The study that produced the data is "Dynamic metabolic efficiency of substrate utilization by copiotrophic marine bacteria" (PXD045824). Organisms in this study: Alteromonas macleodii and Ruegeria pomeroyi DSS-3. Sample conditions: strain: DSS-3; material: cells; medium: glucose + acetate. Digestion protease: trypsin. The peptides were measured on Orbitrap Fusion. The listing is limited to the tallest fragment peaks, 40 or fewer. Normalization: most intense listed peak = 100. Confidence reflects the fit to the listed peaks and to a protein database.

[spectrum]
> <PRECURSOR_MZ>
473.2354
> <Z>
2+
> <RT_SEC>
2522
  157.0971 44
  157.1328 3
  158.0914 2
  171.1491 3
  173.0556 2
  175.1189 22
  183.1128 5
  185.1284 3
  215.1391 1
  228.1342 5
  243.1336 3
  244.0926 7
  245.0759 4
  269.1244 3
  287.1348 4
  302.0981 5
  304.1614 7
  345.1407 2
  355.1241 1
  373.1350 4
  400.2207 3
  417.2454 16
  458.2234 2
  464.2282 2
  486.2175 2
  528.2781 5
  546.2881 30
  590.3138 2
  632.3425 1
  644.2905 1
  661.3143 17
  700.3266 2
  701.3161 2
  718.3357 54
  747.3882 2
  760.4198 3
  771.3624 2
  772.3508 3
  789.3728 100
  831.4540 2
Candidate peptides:
#1 GVAGDELER	99%
PTMs: none; Molecular formula: C38H64N12O16; Monoisotopic mass: 944.4563 Da; Backbone bonds with an ion: 7 of 8; Protein: Glucose-6-phosphate isomerase (pgi, Q5LRS9); Residues: 434-442; Species: Ruegeria pomeroyi; Observed mass: 944.456 Da
Assigned peaks: 157.0971 [b2] | 158.0914 [y1-17] | 173.0556 [GD internal] | 175.1189 [y1] | 215.1391 [EL-28 internal] | 228.1342 [b3] | 243.1336 [EL internal] | 244.0926 [AGD internal] | 245.0759 [DE internal] | 287.1348 [y2-17] | 302.0981 [GDE internal] | 304.1614 [y2] | 373.1350 [AGDE internal] | 400.2207 [y3-17] | 417.2454 [y3] | 464.2282 [prec-18(2+)] | 528.2781 [y4-18] | 546.2881 [y4] | 644.2905 [y5-17] | 661.3143 [y5] | 700.3266 [y6-18] | 701.3161 [y6-17] | 718.3357 [y6] | 772.3508 [y7-17] | 789.3728 [y7]